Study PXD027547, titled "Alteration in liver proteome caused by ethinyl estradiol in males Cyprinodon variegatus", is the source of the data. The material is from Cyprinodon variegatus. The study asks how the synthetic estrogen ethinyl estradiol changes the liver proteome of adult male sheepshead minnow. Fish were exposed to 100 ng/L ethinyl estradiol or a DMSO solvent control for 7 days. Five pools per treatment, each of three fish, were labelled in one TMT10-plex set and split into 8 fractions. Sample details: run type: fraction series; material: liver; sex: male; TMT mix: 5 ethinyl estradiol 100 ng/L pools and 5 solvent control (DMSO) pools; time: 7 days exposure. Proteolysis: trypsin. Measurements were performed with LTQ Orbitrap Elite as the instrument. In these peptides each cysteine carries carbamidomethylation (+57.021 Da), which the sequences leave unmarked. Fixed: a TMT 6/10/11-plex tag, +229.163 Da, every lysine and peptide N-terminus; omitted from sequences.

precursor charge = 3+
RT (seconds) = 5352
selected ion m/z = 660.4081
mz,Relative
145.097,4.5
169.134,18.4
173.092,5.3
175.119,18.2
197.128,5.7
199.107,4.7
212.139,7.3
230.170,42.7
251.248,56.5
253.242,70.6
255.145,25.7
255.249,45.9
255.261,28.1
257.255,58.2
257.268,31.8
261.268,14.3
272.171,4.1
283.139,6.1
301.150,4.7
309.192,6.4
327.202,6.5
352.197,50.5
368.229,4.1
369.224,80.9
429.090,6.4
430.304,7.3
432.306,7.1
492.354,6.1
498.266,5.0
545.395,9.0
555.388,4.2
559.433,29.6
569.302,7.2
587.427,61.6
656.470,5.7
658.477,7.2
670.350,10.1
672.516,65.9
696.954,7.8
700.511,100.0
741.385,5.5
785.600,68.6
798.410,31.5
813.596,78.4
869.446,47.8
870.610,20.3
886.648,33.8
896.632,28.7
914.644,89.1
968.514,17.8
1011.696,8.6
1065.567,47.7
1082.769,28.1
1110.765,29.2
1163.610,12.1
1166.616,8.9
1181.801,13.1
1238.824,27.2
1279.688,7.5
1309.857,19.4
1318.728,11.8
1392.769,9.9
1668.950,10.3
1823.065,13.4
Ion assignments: {"y1 +R": 175.12, "y2 +P": 272.17, "y3 +P": 369.22, "y4 +E": 498.27, "y5 +A": 569.30, "y6 +T": 670.35, "y7 +A": 741.39, "y8 +G": 798.41, "y9 +A": 869.45, "y10 +V": 968.51, "y11 +P": 1065.57, "y12 +T": 1166.62, "y13 +I": 1279.69, "b1 +K": 587.43, "b2 +L": 700.51, "b3 +I": 813.60, "b4 +T": 914.64, "b5 +P": 1011.70, "b6 +V": 1110.77, "b7 +A": 1181.80, "b8 +G": 1238.82, "b9 +A": 1309.86, "y2-NH3": 255.15, "y3-NH3": 352.20, "b4-H2O": 896.63, "b10-H2O++": 696.95, "a1": 559.43, "a2": 672.52, "a3": 785.60, "a4": 886.65, "a6": 1082.77, "int. AT-CO": 145.10, "int. PV-CO": 169.13, "int. AT": 173.09, "int. PV": 197.13, "int. TP": 199.11, "int. AGAT": 301.15, "cleaved tag": 230.17}
Best match: KLITPVAGATAEPPR - 99%
Formula: C84[13C]8H157N21[15N]2O24
Theoretical neutral mass: 1978.1981 Da
Explained intensity: 71%
Cleavages seen: 14 of 14
Neutral mass: 1978.202 Da
Termini: one end was not made by the enzyme
Stretches of unproven order: none